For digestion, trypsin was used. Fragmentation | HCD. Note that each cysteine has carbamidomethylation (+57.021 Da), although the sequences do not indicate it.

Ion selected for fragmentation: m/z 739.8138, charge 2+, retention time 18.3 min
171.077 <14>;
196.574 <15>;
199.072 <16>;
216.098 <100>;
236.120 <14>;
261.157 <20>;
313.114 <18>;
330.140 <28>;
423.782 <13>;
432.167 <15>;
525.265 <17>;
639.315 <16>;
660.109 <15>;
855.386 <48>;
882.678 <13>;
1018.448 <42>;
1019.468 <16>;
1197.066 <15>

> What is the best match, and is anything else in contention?
TNNMYDTNTYNK 99%

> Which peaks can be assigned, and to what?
{"b2-17": 199.072, "b2": 216.098, "y2": 261.157, "b3-17": 313.114, "b3": 330.140, "y4": 525.265, "y5": 639.315, "y7": 855.386, "y8": 1018.448}